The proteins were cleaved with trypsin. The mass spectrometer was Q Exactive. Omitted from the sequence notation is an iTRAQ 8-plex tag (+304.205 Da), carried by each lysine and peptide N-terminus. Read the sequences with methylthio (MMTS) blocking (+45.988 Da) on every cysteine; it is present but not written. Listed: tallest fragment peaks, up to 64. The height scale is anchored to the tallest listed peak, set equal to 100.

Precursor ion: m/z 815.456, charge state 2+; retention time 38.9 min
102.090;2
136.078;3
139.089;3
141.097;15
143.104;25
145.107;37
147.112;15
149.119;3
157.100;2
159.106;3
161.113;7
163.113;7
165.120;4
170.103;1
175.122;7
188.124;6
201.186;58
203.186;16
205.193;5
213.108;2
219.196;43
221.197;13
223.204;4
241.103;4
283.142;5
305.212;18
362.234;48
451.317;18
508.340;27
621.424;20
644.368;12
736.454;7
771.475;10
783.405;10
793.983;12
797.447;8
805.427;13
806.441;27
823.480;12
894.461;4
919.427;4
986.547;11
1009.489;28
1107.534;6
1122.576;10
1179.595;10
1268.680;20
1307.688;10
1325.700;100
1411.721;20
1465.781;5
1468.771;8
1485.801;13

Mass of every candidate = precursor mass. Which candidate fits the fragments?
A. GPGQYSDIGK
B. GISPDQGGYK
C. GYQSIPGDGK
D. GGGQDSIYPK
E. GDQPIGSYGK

Answer: A
Match counts for b and y ions: 13 for A, 4 for B, 6 for C, 4 for D and 6 for E.

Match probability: 0.99
Fragment assignments: internal PGQ (283.142), cleaved tag (305.212), b1 (362.234), y1 (451.317), y2 (508.340), y3 (621.424), b4 (644.368), y4 (736.454), y5 (823.480), b6 (894.461), y6 (986.547), b7 (1009.489), b8 (1122.576), b9 (1179.595), y9 (1268.680)